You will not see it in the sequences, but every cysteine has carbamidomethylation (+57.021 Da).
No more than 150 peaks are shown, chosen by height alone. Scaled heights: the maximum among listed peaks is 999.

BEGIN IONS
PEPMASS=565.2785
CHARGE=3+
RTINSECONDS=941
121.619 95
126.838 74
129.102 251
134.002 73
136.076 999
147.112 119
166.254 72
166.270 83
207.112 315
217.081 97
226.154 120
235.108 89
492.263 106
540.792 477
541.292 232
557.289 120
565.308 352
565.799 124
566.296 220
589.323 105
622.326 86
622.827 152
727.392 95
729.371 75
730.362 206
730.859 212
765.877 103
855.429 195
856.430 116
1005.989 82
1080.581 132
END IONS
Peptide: YASEYPKEHAELTR
Match confidence: 99%
Calculated mass: 1692.8107 Da
Precursor error: +1.7 ppm
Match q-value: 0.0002
Protein: Transketolase (ASPBRDRAFT_194499, A0A1L9UPI5)
Protein positions: 319-332
Protein's organism: Aspergillus brasiliensis
Observed mass: 1692.814 Da
Residues the ladder does not order: S3-E4, E8-H9, A10-R14
Assignments: 589.323 y5 | 855.429 y7 | 492.263 y8^2 | 1080.581 y9 | 540.792 y9^2 | 622.326 y10^2 | 730.362 y12^2 | 765.877 y13^2 | 235.108 b2 | 207.112 a2 | 217.081 SE internal | 226.154 PK internal | 136.076 imm. Y | 541.292 y9^2 iso1 | 730.859 y12^2 iso1 | 856.430 y7 iso1

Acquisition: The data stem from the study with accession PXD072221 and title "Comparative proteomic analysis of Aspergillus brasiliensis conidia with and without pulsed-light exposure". Source species: Aspergillus brasiliensis CBS 101740. Conditions of this sample: strain: CBS 101740; material: conidia; treatment: pulsed light; dose: 1.24 J/cm2. Digestion: trypsin. The data come from Q Exactive HF.